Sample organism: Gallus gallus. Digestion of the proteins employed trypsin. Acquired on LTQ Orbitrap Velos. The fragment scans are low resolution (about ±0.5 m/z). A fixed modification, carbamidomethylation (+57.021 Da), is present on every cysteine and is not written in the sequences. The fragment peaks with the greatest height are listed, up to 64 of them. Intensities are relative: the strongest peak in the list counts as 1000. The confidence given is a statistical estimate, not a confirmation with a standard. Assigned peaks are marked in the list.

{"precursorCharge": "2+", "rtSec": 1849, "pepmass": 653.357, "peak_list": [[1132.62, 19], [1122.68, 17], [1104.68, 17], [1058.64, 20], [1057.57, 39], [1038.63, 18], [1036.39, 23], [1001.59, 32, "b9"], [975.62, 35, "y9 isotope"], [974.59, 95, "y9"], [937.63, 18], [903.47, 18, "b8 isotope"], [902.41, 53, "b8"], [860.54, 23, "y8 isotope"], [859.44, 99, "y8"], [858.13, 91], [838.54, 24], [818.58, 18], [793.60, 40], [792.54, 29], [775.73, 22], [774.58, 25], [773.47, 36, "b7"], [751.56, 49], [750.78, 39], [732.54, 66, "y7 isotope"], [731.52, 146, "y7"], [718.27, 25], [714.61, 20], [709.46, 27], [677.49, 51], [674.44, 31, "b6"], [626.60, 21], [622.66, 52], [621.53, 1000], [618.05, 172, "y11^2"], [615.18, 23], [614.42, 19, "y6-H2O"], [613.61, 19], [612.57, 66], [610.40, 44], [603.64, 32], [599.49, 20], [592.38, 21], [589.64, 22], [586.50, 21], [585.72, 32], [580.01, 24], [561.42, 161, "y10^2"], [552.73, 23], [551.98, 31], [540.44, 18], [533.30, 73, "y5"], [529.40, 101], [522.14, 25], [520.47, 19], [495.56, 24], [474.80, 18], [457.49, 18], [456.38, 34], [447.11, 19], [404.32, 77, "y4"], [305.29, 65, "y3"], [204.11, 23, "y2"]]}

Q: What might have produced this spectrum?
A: ALM[Oxidation]DKVVEVTGK
Assignment confidence: 0.99

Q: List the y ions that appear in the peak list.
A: y2, y3, y4, y5, y7, y8, y9, y10 and y11.

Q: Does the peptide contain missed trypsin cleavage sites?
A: No cut occurred after K5, so the count is 1.

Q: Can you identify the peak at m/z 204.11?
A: At m/z 204.11 the ion is y2, which denotes the last 2 residues (GK), charge 1+.